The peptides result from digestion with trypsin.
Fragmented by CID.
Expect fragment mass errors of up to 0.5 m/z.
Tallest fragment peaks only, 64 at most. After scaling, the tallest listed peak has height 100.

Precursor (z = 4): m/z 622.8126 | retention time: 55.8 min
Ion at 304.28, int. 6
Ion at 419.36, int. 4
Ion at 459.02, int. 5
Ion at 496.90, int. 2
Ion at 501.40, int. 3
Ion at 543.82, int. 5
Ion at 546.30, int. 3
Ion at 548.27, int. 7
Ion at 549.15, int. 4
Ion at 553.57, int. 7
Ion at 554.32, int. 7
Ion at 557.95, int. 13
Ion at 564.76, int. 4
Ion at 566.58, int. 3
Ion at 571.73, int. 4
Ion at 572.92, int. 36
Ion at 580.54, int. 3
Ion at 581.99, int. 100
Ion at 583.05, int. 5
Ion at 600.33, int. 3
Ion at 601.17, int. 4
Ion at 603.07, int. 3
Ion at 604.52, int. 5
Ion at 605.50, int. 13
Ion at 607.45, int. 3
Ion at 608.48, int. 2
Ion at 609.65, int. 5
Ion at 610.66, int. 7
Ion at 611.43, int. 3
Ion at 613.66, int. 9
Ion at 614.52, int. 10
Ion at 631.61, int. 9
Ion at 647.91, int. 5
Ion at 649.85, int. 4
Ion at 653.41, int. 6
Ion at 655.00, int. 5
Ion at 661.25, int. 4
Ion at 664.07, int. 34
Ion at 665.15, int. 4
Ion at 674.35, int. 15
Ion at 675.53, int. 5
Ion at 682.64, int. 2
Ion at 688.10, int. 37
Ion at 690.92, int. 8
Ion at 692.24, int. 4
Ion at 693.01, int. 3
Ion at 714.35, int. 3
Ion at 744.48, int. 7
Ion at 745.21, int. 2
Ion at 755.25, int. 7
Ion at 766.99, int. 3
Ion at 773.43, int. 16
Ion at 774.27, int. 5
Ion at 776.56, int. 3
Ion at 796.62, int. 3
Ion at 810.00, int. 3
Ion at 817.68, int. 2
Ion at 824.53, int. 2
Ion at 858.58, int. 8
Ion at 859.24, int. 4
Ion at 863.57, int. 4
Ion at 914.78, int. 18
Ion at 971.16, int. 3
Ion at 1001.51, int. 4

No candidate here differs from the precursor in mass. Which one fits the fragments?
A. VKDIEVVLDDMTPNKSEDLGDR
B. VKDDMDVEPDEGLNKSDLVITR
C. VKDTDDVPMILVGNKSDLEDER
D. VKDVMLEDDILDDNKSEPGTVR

Answer: C (VKDTDDVPMILVGNKSDLEDER). Looking at matched b and y ions, we get 3 for A, 4 for B, 33 for C and 8 for D.

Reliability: 0.99
Peak identities: {"y2": 304.28, "y3": 419.36, "y4": 548.27, "b10^2": 557.95, "y15^3": 572.92, "y10^2": 581.99, "b11-H2O^2": 605.50, "b11^2": 614.52, "y11^2": 631.61, "y5": 661.25, "b12^2": 664.07, "b6": 674.35, "b6 M+1": 675.53, "y12^2": 688.10, "b19^3": 690.92, "y13^2": 744.48, "b7": 773.43, "b7 M+1": 774.27, "y14^2": 810.00, "y7": 863.57, "b17^2": 914.78, "b9": 1001.51}